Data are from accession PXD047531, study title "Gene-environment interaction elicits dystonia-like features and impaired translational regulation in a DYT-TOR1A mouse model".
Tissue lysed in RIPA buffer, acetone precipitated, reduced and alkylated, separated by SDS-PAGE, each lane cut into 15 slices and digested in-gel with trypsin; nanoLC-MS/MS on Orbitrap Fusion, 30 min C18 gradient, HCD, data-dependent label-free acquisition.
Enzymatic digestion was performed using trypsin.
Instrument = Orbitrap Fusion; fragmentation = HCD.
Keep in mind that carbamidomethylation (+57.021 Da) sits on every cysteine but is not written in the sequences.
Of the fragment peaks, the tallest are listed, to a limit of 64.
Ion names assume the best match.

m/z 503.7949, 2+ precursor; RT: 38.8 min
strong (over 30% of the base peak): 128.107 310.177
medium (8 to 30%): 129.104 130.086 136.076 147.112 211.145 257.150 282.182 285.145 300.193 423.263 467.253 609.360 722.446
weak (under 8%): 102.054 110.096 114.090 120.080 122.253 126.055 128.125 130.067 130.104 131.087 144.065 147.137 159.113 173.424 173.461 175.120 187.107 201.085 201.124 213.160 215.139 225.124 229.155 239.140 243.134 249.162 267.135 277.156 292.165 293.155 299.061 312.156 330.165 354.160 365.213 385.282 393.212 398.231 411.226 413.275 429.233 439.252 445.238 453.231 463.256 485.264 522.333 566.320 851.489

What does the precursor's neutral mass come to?
Using (m/z − 1.00728) × 2, the mass is 1005.575 Da.

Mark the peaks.
a1	128.107
y2	310.177
a2	257.150
b2	285.145
y1	147.112
int. LSV	300.193
int. LSV-18	282.182
y3	423.263
y6	722.446
y5	609.360
y1-18	129.104
imm(Y)	136.076
b4-18	467.253
y1-17	130.086
y7	851.489
int. SV	187.107
y4	522.333
int. ELS-18	312.156
b2-18	267.135
b3	398.231
int. LSVL	413.275
y2-18	292.165
int. ELSV	429.233
int. ELS	330.165
int. LY-28	249.162
int. LS	201.124
imm(E)	102.054
b4	485.264
int. EL	243.134
int. SV-28	159.113
b5-18	566.320
int. EL-28	215.139
int. LY	277.156
y2-17	293.155
int. VL	213.160
int. SVLY	463.256
int. EL-18	225.124

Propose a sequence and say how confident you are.
- (ac)-LELSVLYK - 90%

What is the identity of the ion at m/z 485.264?
Assignment for m/z 485.264: b4, i.e. the first 4 residues (LELS), charge 1+.